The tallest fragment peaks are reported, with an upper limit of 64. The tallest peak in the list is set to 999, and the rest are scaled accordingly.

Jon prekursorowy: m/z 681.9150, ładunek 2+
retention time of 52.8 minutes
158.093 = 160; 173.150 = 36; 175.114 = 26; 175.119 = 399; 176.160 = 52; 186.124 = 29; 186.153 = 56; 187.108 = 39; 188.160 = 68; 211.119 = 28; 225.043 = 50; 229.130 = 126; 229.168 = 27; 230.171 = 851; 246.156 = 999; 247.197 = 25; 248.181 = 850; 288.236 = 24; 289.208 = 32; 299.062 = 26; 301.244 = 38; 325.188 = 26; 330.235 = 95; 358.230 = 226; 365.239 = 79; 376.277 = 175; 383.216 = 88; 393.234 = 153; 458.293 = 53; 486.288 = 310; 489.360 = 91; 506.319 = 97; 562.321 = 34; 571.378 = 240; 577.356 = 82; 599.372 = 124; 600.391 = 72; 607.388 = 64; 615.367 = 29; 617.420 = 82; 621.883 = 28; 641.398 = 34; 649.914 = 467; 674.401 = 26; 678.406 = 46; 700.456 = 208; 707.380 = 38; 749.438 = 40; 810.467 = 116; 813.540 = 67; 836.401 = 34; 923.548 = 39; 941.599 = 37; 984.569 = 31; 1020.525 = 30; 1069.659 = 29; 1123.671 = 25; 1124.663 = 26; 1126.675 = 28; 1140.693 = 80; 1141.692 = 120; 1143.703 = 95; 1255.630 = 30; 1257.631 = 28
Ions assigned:
| m/z | ion |
|---|---|
| 376.277 | y1 |
| 489.360 | y2 |
| 617.420 | y3 |
| 358.230 | b1 |
| 486.288 | b2 |
| 599.372 | b3 |
| 600.391 | y3-NH3 |
| 700.456 | y4-CH4SO |
| 813.540 | y5-CH4SO |
| 941.599 | y6-CH4SO |
| 810.467 | b5-CH4SO |
| 923.548 | b6-CH4SO |
| 330.235 | a1 |
| 458.293 | a2 |
| 571.378 | a3 |
| 649.914 | precursor-CH4SO++ |
| 230.171 | cleaved tag |
Possible peptides:
- (tmt)-QQIM(ox)QLK(tmt), leaning, 65%
- other, doubtful, 35%
Observed mass: 1361.815 Da

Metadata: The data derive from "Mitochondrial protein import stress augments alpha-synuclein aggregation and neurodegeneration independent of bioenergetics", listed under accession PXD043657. The sample material stems from Mus musculus. The sample: material: spinal cord, Triton X-100 insoluble fraction; extract: 0.5% Triton X-100 insoluble fraction. Enzyme: trypsin. Analysis was carried out on Orbitrap Fusion Lumos.